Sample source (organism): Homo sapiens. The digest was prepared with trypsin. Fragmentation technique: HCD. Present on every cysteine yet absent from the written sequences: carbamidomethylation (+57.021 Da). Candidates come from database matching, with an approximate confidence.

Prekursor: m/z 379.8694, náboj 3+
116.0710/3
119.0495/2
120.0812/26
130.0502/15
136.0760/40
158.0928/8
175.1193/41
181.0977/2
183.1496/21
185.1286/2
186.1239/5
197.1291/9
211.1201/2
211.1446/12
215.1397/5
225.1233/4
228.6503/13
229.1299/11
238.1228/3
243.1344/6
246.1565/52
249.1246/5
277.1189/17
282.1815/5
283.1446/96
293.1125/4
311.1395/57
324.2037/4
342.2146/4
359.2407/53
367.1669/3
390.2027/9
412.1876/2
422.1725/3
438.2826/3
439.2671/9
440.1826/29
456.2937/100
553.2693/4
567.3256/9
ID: YFELEPLAR
Confidence: 0.99
Close rivals: none
PTMs: none
Theoretical neutral mass: 1136.5866 Da
Species: Homo sapiens
Observed mass: 1136.586 Da
Order not fixed by the main ion series: Y1-F2
Identified fragments: 120.0812: imm. F, 136.0760: imm. Y, 158.0928: y1-NH3, 175.1193: y1, 183.1496: internal PL-CO, 185.1286: internal LA, 211.1446: internal PL, 215.1397: internal EL-CO, 225.1233: internal EL-H2O, 228.6503: y4^2, 229.1299: y2-NH3, 243.1344: internal EL, 246.1565: y2, 249.1246: internal FE-CO, 277.1189: internal FE, 282.1815: internal PLA, 283.1446: a2, 311.1395: b2, 342.2146: y3-NH3, 359.2407: y3, 390.2027: internal FEL, 412.1876: a3, 422.1725: b3-H2O, 438.2826: y4-H2O, 439.2671: y4-NH3, 440.1826: b3, 456.2937: y4, 553.2693: b4, 567.3256: y5-H2O